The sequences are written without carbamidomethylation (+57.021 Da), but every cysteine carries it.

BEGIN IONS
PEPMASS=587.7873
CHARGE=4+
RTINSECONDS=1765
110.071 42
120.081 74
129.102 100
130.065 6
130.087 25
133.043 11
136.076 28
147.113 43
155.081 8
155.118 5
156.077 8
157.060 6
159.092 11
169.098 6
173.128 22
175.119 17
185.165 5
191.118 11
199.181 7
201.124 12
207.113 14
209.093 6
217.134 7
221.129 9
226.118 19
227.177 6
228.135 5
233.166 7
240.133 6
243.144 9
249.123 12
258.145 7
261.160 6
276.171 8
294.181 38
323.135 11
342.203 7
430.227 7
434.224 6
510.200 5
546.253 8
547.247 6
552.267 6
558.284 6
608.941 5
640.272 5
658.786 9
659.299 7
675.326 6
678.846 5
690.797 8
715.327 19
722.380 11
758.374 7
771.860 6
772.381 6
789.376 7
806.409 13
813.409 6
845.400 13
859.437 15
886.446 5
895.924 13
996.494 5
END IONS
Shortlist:
#1 LSDNKTFILCCHHNNTVFK: 99%
Elemental formula: C102H158N30O30S2; Precursor mass error: -0.0 ppm
Interpreted peaks:
mz,ion
129.102,y1-H2O+
120.081,imm(F)
147.113,y1+
110.071,imm(H)
294.181,y2+
130.087,y1-NH3+
173.128,a2+
715.327,y11++
859.437,y7+
845.400,y13++
806.409,b7+
895.924,y14++
201.124,b2+
249.123,int TF
722.380,y6+
133.043,imm(C(cam))
658.786,y10++
243.144,int NK
221.129,int TF-CO
276.171,y2-H2O+
199.181,int IL-CO
789.376,b7-NH3+
233.166,int FI-CO
430.227,y7++
771.860,y12++
558.284,b5+
261.160,int FI
227.177,int IL
996.494,y8+

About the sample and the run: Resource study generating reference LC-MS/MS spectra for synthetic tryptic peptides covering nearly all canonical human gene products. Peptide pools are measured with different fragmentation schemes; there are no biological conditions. Conditions of this sample: run type: standard. Fragmentation by HCD. These are synthetic peptides, not a digest.